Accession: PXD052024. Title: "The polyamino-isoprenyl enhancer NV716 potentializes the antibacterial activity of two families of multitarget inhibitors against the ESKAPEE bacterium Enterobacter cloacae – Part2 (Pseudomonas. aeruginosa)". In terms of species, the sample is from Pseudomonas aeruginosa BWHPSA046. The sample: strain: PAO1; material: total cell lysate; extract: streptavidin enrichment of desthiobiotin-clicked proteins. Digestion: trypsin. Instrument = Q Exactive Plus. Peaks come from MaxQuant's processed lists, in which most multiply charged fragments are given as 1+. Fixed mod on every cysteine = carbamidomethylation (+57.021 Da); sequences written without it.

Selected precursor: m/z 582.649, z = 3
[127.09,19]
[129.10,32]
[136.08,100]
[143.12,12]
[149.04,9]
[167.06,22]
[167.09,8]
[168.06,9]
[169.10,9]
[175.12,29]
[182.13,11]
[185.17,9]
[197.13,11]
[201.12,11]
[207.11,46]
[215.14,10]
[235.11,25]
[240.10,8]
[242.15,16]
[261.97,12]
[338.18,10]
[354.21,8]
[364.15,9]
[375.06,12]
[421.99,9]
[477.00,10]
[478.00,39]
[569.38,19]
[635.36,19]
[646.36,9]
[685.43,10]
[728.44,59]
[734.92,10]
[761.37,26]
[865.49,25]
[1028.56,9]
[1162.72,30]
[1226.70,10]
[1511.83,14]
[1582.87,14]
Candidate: YAELGALYHPTAK(+43.01)LR
Match confidence: 85%
Mods: carbamylation on K13
Chemical formula: C80H124N22O22
Theoretical neutral mass: 1744.9261 Da
Matched intensity: 48%
Bonds covered: 8 of 14
Organism: Pseudomonas aeruginosa
Neutral mass: 1744.925 Da
Order taken from the database: G5-L7, P10-L14
Interpreted peaks:
136.08: imm(Y)
175.12: y1+
207.11: a2+
235.11: b2+
242.15: internal LGA
364.15: b3+
635.36: y11++
728.44: y6+
865.49: y7+
1028.56: y8+
1511.83: y13+
1582.87: y14+